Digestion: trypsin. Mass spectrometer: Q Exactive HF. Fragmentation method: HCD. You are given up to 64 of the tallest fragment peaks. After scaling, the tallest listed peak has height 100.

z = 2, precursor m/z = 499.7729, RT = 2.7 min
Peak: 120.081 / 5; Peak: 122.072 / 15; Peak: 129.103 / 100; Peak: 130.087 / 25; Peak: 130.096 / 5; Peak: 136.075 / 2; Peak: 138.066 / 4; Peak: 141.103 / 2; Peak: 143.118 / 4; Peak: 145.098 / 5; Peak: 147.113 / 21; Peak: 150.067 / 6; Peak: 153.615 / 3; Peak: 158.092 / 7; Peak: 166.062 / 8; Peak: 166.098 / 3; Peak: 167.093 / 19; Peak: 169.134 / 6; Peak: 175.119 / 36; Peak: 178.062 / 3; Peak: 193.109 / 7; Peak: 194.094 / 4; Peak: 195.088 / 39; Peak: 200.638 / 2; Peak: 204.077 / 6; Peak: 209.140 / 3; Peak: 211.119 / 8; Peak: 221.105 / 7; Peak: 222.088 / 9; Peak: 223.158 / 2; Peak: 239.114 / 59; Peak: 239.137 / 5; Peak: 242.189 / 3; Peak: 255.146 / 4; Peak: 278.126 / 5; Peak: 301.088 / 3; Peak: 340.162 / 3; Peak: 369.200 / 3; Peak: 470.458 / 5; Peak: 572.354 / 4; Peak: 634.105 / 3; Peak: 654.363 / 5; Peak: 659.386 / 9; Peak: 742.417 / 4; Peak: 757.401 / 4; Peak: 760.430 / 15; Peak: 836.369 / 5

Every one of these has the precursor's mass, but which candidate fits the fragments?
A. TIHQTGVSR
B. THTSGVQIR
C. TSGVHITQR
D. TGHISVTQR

B, THTSGVQIR. The b and y ions that match come to 2 for A, 6 for B, 2 for C and 1 for D.

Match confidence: 0.98
Fragment annotation: 175.119 (y1), 572.354 (y5), 659.386 (y6), 760.430 (y7), 239.114 (b2), 340.162 (b3), 158.092 (y1-NH3), 742.417 (y7-H2O), 221.105 (b2-H2O), 211.119 (a2)